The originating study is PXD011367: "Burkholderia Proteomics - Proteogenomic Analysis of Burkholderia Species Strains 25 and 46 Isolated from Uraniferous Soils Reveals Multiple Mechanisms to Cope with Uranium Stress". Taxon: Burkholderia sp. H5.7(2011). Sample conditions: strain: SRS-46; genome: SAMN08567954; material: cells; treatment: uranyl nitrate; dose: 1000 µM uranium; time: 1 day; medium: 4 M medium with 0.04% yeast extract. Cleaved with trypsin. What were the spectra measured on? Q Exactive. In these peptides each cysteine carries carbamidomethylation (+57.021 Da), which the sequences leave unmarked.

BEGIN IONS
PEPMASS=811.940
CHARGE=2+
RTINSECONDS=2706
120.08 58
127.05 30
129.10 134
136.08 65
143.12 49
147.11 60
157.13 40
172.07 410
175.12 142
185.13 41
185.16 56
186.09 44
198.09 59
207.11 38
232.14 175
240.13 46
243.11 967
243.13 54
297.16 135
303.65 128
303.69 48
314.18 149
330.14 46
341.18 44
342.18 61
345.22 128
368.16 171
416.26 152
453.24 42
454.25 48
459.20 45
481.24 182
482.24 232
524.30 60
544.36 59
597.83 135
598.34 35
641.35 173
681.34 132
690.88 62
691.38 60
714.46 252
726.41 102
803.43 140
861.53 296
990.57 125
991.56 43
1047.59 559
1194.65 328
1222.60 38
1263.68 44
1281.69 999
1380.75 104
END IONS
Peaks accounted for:
mz,ion
175.12,y1
232.14,y2
345.22,y3
416.26,y4
544.36,y5
714.46,y7
861.53,y8
990.57,y9
1047.59,y10
524.30,y10++
1194.65,y11
597.83,y11++
1281.69,y12
641.35,y12++
1380.75,y13
690.88,y13++
726.41,y14++
172.07,b2
243.11,b3
342.18,b4
1263.68,y12-H2O
314.18,a4
803.43,precursor-NH3++
157.13,internal AI-CO
185.13,internal AI
186.09,internal NA
120.08,imm F
Likeliest peptide: GNAVSFGEFGLKAIGR, probability 99%
Modified residues: none; Molecular formula: C73H115N21O21; Theoretical neutral mass: 1621.8576 Da; Share of listed intensity explained: 74%; Bonds covered: 13 of 15; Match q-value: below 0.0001